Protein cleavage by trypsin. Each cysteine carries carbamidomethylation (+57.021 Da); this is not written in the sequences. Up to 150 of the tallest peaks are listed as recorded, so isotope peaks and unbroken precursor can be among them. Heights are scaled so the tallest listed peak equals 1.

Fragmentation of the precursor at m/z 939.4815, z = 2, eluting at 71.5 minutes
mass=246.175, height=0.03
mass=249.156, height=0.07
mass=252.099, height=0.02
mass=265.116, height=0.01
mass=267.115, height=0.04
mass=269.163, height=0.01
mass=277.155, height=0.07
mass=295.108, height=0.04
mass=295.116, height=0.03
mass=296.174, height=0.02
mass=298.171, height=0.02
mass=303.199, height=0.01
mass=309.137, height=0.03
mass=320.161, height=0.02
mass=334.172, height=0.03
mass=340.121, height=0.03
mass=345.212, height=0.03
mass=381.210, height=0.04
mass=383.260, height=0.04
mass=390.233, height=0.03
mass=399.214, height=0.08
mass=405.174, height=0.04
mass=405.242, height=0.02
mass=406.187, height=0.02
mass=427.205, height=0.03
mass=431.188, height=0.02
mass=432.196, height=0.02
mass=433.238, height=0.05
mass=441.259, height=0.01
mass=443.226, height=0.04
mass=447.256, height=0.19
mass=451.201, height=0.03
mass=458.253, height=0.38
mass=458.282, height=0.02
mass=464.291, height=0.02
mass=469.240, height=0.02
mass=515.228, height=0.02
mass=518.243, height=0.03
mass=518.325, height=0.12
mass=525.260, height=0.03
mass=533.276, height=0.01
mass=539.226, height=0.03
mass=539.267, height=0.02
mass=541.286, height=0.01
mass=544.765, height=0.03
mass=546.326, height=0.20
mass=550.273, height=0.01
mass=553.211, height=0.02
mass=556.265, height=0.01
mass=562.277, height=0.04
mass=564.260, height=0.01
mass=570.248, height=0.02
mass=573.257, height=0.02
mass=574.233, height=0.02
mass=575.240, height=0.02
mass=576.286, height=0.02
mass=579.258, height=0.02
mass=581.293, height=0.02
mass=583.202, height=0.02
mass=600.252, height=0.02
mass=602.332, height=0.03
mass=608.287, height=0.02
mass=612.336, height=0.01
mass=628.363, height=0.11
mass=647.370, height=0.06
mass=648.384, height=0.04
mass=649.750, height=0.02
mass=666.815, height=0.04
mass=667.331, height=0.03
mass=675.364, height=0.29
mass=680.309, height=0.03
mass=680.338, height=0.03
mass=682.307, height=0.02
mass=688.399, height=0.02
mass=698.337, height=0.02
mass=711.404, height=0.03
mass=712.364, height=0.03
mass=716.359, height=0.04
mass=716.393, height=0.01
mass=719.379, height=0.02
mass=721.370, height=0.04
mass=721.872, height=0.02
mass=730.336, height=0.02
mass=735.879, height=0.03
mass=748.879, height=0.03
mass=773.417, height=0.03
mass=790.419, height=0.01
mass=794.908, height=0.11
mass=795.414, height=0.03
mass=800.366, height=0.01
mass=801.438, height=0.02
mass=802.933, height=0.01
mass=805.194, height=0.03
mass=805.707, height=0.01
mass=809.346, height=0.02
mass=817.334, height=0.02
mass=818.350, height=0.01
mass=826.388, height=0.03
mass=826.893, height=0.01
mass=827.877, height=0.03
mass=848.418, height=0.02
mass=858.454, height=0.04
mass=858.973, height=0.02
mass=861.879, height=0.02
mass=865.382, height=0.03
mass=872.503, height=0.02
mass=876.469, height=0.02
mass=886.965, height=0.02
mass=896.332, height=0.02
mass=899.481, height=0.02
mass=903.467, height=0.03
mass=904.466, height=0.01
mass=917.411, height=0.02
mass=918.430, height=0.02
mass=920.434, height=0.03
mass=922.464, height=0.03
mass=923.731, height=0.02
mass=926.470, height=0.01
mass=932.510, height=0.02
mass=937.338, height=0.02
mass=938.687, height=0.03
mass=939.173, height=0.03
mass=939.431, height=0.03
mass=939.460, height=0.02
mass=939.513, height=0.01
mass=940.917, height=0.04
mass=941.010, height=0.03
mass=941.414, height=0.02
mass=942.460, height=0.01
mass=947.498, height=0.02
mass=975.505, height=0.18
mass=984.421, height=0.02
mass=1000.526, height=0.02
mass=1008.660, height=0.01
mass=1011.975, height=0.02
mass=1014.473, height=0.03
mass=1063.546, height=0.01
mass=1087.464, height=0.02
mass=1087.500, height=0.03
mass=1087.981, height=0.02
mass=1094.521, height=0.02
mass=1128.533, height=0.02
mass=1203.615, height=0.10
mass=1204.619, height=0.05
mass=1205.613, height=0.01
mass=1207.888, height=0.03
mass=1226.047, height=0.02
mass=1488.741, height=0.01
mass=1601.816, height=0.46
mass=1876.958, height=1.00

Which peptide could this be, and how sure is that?
YIIGVEPMPYSGIPDVK
ID confidence: almost certain, 99%
Next best: n/a

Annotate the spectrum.
458.253 = y4, 628.363 = y6, 975.505 = y9, 1203.615 = y11, 666.815 = y12^2, 716.359 = y13^2, 1488.741 = y14, 1601.816 = y15, 277.155 = b2, 390.233 = b3, 447.256 = b4, 546.326 = b5, 675.364 = b6, 903.467 = b8, 1000.526 = b9, 544.765 = y10-H2O^2, 735.879 = y14-H2O^2, 249.156 = a2, 647.370 = a6, 405.174 = internal PYSG, 904.466 = b8 13C, 1204.619 = y11 13C, 1205.613 = y11 13C2

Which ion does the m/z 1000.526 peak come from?
The signal at m/z 1000.526 corresponds to b9, namely the first 9 residues (YIIGVEPMP), charge 1+.

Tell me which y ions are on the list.
y4, y6, y9, y11, y12, y13, y14 and y15.

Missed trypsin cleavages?
It has none.

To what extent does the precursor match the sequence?
From the calculated m/z, 939.4895, an error of -8.5 ppm follows.